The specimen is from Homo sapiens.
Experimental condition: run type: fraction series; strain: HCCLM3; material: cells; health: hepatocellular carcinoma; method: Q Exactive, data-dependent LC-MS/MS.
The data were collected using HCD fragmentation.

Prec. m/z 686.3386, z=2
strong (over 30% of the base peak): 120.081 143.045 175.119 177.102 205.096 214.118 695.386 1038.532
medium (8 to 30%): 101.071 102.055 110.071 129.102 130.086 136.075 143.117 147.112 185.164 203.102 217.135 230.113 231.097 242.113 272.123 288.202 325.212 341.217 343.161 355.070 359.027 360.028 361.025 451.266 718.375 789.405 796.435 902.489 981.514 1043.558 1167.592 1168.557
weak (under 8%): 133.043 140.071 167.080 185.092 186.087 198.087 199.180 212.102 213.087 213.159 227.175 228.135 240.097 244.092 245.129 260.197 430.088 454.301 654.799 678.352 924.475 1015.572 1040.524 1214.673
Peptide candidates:
1) GFEGGQTPFYIR (prob. 99%)
Modifications: none
Precursor error: +0.5 ppm
Intensity explained: 50%
From protein: Large ribosomal subunit protein uL15m (MRPL15, Q9P015)
Order not shown by the fragments: G1-F2, G5-Q6, P8-F9
Matched peaks: a(2) at 177.102, y(5) at 695.386, Imm-F at 120.081, y(9) at 1038.532, b(2) at 205.096, y(1) at 175.119, y(6) at 796.435, Imm-Y at 136.075, y(8) at 981.514, Imm-Q at 101.071, Imm-E at 102.055, y(2) at 288.202, PF-CO internal at 217.135, y(3) at 451.266, QT internal at 230.113, EGG internal at 244.092, GQ internal at 186.087, PF internal at 245.129, QT-H2O internal at 212.102